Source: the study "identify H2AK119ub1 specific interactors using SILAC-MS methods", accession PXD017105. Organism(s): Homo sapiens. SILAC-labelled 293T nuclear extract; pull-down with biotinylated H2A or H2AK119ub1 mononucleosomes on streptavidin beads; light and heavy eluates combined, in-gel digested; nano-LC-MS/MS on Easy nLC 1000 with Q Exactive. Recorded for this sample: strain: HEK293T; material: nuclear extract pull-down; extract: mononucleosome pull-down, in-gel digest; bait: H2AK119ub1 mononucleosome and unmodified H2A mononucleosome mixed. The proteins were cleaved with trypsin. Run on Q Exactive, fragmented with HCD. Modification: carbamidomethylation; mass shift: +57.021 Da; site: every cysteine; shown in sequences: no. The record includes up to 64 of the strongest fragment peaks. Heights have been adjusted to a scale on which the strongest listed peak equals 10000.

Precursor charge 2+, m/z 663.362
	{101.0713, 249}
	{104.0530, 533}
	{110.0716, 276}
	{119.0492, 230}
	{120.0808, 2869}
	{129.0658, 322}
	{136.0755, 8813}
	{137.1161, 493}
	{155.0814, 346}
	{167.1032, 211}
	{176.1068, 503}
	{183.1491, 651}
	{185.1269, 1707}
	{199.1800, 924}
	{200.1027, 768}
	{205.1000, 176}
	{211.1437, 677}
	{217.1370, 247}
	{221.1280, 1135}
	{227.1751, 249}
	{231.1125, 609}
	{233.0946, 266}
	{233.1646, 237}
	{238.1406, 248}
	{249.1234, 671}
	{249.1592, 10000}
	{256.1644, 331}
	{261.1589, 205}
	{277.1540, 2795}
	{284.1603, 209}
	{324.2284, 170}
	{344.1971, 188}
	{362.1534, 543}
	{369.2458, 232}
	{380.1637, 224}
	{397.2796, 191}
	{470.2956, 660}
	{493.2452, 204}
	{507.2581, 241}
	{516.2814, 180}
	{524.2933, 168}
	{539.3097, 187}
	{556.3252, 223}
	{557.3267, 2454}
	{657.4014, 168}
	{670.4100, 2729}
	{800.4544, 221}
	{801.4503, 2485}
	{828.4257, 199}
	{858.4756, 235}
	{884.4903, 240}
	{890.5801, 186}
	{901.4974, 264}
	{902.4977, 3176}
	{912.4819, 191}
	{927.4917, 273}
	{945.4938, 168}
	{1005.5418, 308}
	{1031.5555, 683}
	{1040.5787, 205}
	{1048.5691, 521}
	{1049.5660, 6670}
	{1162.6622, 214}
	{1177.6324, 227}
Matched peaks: 185.1269 = y1 | 256.1644 = y2 | 369.2458 = y3 | 470.2956 = y4 | 557.3267 = y5 | 670.4100 = y6 | 801.4503 = y7 | 902.4977 = y8 | 1049.5660 = y9 | 277.1540 = b2 | 884.4903 = y8-H2O | 1031.5555 = y9-H2O | 516.2814 = y9-H2O++ | 507.2581 = b4-H2O | 249.1592 = a2 | 205.1000 = int. TM-CO | 221.1280 = int. FT-CO | 231.1125 = int. FT-H2O | 233.0946 = int. TM | 233.1646 = int. IF-CO | 249.1234 = int. FT | 261.1589 = int. IF | 362.1534 = int. FTM-H2O | 380.1637 = int. FTM | 493.2452 = int. IFTM | 104.0530 = immonium M | 120.0808 = immonium F | 136.0755 = immonium Y
Likeliest peptide: YIFTMLSTLAR(+10), 99%
Theoretical neutral mass: 1324.7089 Da; Share of listed intensity explained: 82%; Backbone bonds with an ion: 9 of 10; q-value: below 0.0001; Protein's organism: Homo sapiens; Order not fixed by the main ion series: Y1-I2